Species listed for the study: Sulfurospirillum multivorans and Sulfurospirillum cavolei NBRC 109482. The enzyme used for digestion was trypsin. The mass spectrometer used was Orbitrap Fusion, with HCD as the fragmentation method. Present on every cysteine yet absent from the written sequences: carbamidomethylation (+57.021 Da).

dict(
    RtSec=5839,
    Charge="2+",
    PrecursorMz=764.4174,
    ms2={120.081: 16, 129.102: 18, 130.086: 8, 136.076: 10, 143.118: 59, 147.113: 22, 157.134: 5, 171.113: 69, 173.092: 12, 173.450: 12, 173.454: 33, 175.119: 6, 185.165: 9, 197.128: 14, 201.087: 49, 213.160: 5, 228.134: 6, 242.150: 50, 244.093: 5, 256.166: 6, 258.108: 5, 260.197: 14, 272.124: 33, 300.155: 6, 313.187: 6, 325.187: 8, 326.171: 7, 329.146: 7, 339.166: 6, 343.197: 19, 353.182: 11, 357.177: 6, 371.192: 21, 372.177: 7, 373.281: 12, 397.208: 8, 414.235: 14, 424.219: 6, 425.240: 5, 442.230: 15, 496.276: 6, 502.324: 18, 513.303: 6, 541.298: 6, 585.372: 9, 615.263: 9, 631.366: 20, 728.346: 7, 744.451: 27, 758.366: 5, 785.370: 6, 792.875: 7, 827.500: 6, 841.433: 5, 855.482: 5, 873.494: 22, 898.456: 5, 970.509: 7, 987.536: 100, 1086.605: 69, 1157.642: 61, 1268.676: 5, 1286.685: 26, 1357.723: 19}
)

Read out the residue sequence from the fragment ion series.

Precursor m/z 764.4174, charge 2+, neutral mass 1526.820 Da.

The y-ion series, read from the C-terminus, with a start of 19.018 (water plus a proton):
y1 147.113: +128.095 = K
y2 260.197: +113.084 = L/I
y3 373.281: +113.084 = L/I
y4 502.324: +129.043 = E
y5 631.366: +129.042 = E
y6 744.451: +113.085 = L/I
y7 873.494: +129.043 = E
y8 987.536: +114.042 = N
y9 1086.605: +99.069 = V
y10 1157.642: +71.037 = A
y11 1286.685: +129.043 = E
y12 1357.723: +71.038 = A
Remaining mass between the last y ion and MH+: 170.10 = perhaps A + V, or G + L/I (order unknown)

From a start of one proton (1.007), the b ions read from the N-terminal end:
b2 171.113: +170.106 = perhaps A + V, or G + L/I (order unknown)
b3 242.150: +71.037 = A
b4 371.192: +129.042 = E
b5 442.230: +71.038 = A
b6 541.298: +99.068 = V

The steps fix [gap 170.106]AEAVNELEELLK, where a mass stands for residues that they leave open. Read L as L or I.

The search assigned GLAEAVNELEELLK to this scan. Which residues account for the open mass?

The gap of 170.106 is GL, calculated 170.106.
Its calculated mass is 1526.819 Da, and the precursor gives 1526.820.

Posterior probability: 0.99
Peak labels: y1+ +K = 147.113 | y2+ +L = 260.197 | y3+ +L = 373.281 | y4+ +E = 502.324 | y5+ +E = 631.366 | y6+ +L = 744.451 | y7+ +E = 873.494 | y8+ +N = 987.536 | y9+ +V = 1086.605 | y10+ +A = 1157.642 | y11+ +E = 1286.685 | y12+ +A = 1357.723 | b2+ +GL = 171.113 | b3+ +A = 242.150 | b4+ +E = 371.192 | b5+ +A = 442.230 | b6+ +V = 541.298 | y1-H2O+ = 129.102 | y1-NH3+ = 130.086 | y7-H2O+ = 855.482 | y8-NH3+ = 970.509 | y11-H2O+ = 1268.676 | b4-H2O+ = 353.182 | b5-H2O+ = 424.219 | a2+ = 143.118 | a4+ = 343.197 | a5+ = 414.235 | a6+ = 513.303 | internal AE-CO = 173.092 | internal AE = 201.087 | internal NE = 244.093 | internal AEA = 272.124 | internal EAV = 300.155 | internal NEL-H2O = 339.166 | internal NEL = 357.177 | internal ELE = 372.177